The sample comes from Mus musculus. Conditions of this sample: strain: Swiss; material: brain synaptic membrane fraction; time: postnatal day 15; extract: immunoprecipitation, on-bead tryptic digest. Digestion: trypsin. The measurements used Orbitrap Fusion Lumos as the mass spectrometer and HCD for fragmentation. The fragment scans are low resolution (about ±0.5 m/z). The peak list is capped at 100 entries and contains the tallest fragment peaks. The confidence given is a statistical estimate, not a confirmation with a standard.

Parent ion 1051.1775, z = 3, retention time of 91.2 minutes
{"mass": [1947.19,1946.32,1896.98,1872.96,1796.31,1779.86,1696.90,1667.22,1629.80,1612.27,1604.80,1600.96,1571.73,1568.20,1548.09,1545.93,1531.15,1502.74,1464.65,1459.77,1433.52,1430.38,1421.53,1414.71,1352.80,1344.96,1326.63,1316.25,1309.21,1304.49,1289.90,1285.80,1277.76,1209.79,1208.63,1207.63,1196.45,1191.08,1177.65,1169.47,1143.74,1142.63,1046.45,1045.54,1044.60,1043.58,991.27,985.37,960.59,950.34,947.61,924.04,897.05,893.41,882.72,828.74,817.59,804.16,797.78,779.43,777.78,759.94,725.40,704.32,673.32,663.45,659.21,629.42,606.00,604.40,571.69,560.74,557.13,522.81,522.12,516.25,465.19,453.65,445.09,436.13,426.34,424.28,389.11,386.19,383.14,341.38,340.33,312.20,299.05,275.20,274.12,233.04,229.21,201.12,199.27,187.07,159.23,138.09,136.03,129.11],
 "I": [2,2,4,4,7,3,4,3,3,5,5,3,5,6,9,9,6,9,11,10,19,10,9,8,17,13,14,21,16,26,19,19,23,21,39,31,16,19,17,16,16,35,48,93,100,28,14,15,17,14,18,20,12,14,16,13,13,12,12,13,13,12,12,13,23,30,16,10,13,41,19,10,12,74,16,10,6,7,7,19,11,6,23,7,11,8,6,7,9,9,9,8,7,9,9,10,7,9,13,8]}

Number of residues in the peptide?
28 residues in total.

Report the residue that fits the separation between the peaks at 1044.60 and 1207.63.
The interval measures 163.03 and matches tyrosine (Y), residue mass 163.06.

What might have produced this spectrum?
RATLDEEDLVDSLSEGDVYPNGLQVNFR (near certain)

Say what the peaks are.
1044.60 y9; 604.40 y10(2+); 1142.63 b10; 1207.63 y10; 663.45 y5; 1043.58 b9; 947.61 y8; 1169.47 y21(2+); 1309.21 b24(2+); 1143.74 b10 M+1; 1326.63 b12-18; 136.03 Imm-Y; 629.42 b11(2+); 129.11 a1; 312.20 b3-17; 424.28 b4-18

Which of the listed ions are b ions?
b9, b10, b11 and b24.

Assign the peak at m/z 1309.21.
The signal at m/z 1309.21 corresponds to b24(2+), namely the first 24 residues (RATLDEEDLVDSLSEGDVYPNGLQ), charge 2+.

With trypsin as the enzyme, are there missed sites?
Yes: after R1 (1 in all).